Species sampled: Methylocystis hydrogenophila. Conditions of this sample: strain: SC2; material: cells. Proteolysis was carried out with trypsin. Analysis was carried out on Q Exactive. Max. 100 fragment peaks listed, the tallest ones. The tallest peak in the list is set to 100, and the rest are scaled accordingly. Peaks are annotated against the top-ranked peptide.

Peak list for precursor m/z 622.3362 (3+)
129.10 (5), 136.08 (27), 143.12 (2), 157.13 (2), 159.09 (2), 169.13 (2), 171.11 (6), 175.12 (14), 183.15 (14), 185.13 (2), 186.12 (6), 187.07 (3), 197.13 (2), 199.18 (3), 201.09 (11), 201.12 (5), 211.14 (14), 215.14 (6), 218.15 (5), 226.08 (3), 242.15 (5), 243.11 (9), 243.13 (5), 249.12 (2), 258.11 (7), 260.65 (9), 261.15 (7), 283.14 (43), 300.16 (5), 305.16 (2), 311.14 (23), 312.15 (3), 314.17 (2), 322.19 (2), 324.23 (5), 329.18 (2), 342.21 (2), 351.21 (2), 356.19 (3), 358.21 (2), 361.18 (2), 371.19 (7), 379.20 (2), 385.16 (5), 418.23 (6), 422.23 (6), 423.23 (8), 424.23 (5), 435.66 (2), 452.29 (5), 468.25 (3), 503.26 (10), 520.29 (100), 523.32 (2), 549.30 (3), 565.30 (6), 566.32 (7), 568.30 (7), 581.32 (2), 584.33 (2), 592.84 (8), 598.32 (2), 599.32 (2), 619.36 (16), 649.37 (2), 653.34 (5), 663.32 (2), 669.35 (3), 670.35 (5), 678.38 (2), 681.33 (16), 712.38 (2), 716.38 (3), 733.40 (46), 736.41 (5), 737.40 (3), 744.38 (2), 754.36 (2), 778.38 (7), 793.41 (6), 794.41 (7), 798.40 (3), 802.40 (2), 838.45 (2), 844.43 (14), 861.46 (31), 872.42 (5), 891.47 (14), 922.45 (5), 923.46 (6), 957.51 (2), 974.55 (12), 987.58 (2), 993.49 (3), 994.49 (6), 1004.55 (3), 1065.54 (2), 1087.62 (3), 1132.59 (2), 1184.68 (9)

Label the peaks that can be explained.
imm(Y) = 136.08; int. LG-CO = 143.12; int. VP-CO = 169.13; int. LG = 171.11; y(1) = 175.12; int. PL-CO = 183.15; int. GE = 187.07; int. VP = 197.13; int. EA = 201.09; int. PL = 211.14; int. LQ = 242.15; int. QN = 243.11; int. TF = 249.12; int. GEA = 258.11; y(4)++ = 260.65; a(2) = 283.14; int. LGE = 300.16; y(2)-NH3 = 305.16; b(2) = 311.14; y(2) = 322.19; int. PLL = 324.23; int. LGEA = 371.19; y(7)-H2O++ = 422.23; y(3) = 423.23; b(3) = 424.23; int. PLLQ = 452.29; y(4)-NH3 = 503.26; y(4) = 520.29; y(10)-NH3++ = 584.33; y(10)++ = 592.84; y(5) = 619.36; b(6)-H2O = 663.32; b(6) = 681.33; y(6)-NH3 = 716.38; y(6) = 733.40; b(7) = 778.38; y(7)-NH3 = 844.43; y(7) = 861.46; b(8) = 891.47; y(8)-NH3 = 957.51; y(8) = 974.55; b(9) = 1004.55; y(9) = 1087.62; b(10) = 1132.59; y(10) = 1184.68

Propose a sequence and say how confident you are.
FYLGEAPLLQNVPTFR (near certain)
Likely also present: VQGAELAEAAEDLFAEAK (3+), giving y(2) = 218.15; b(4) = 356.19; y(4) = 418.23; y(5) = 565.30; b(6) = 598.32; b(7) = 669.35; y(7) = 793.41; b(8) = 798.40; y(8) = 922.45; y(9) = 993.49